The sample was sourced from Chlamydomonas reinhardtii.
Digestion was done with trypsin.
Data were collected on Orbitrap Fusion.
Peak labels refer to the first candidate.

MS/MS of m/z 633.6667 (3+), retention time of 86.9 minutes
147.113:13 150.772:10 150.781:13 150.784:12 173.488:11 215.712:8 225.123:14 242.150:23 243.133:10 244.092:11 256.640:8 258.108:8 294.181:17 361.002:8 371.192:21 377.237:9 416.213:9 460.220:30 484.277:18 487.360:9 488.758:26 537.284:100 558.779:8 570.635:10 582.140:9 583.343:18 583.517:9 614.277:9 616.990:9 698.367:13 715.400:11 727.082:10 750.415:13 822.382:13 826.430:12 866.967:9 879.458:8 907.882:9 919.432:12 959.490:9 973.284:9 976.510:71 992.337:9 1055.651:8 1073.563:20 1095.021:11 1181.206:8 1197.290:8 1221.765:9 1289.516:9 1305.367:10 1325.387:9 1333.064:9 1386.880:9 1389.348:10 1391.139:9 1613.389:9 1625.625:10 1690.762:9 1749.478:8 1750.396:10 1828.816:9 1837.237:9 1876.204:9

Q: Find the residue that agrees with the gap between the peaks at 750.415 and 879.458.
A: The peaks are 129.043 apart, matching glutamate (E) with residue mass 129.043.

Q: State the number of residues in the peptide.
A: It has 16 residues.

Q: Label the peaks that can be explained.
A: y1 +K = 147.113, y2 +F = 294.181, y6 = 750.415, y7 +E = 879.458, y8 +P = 976.510, y8²⁺ = 488.758, y9 +P = 1073.563, y9²⁺ = 537.284, b2 +LQ = 242.150, b3 +E = 371.192, b4 +L = 484.277, b5 +V = 583.343, b6 +D = 698.367, b7 +Q = 826.430, y8-NH3 = 959.490, b2-NH3 = 225.123, int(EL) = 243.133, int(DQ) = 244.092, int(QE) = 258.108

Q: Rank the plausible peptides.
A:
- LQELVDQPPESQQLFK	0.99

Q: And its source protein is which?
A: Ubiquitin-like domain-containing protein (CHLRE_12g554750v5, A0A2K3D5V9), residues 31 to 46.

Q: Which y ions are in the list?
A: y1, y2, y6, y7, y8 and y9.

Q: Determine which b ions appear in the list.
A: b2, b3, b4, b5, b6 and b7.